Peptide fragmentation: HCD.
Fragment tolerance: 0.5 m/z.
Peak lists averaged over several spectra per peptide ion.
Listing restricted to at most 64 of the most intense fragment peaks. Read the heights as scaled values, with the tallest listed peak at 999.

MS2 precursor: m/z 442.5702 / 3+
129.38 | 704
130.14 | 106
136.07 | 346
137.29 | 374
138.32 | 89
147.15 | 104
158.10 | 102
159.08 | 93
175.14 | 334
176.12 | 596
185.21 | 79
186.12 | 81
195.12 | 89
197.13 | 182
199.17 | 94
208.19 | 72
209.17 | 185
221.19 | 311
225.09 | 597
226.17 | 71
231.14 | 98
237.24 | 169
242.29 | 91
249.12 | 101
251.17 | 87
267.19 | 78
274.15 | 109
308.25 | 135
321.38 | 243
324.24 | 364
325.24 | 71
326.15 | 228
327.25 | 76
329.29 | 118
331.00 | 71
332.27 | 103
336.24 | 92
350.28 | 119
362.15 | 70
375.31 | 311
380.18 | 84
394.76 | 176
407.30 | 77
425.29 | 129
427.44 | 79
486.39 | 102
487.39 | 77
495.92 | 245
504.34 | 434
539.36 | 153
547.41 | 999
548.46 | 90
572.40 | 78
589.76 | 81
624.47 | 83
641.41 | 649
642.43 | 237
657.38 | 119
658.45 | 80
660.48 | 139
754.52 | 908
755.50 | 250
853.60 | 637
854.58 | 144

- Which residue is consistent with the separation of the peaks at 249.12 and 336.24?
  The spacing comes out at 87.12. That corresponds to serine (S), residue mass 87.03.

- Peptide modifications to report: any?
  No, none to report.

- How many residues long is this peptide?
  Its length is 11 residues.

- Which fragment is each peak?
  * 175.14 = y1+ +R
* 375.31 = y3+ +SL
* 504.34 = y4+ +E
* 641.41 = y5+ +H
* 321.38 = y5++
* 754.52 = y6+ +I
* 853.60 = y7+ +V
* 427.44 = y7++
* 495.92 = y8++ +H
* 331.00 = y8+++
* 539.36 = y9++ +S
* 589.76 = y10++ +T
* 249.12 = b2+ +FT
* 336.24 = b3+ +S
* 237.24 = b4++ +H
* 572.40 = b5+ +V
* 231.14 = b2-H2O+
* 221.19 = a2+
* 308.25 = a3+
* 642.43 = y5+ M+1
* 755.50 = y6+ M+1
* 854.58 = y7+ M+1

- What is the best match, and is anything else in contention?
  1. FTSHVIHESLR: secure, 99%

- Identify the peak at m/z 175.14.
  Peak at m/z 175.14, assigned y1+: the last residue (R), charge 1+.

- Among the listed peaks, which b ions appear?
  b2, b3, b4 and b5.

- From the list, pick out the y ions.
  y1, y3, y4, y5, y6, y7, y8, y9 and y10.